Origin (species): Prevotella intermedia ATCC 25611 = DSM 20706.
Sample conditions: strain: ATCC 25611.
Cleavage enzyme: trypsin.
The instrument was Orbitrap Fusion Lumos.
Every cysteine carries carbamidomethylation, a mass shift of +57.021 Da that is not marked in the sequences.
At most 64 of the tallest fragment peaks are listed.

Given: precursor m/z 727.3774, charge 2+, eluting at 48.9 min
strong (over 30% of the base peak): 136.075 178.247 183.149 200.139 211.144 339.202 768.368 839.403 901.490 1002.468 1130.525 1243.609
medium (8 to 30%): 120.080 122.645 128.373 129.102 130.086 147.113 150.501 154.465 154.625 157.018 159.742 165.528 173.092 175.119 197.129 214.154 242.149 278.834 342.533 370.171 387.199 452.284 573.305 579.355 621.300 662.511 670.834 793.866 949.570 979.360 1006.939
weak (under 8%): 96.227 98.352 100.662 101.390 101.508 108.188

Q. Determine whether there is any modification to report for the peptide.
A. No reportable modification.

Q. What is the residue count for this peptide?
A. 12 residues in total.

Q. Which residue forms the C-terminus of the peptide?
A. R, arginine.

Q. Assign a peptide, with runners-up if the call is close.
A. LPIQYAFSFPDR - confident, 99%

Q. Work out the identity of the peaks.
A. y1 (175.119) | y3 (387.199) | y5 (621.300) | y6 (768.368) | y7 (839.403) | y8 (1002.468) | y9 (1130.525) | y10 (1243.609) | y11^2 (670.834) | b2 (211.144) | b4 (452.284) | y3-17 (370.171) | a2 (183.149) | int(IQ-28) (214.154) | int(IQ) (242.149) | int(PIQ) (339.202) | int(PIQYA) (573.305) | immonium F (120.080) | immonium Y (136.075)

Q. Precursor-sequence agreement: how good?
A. The deviation from the calculated m/z of 727.3774 is +0.1 ppm.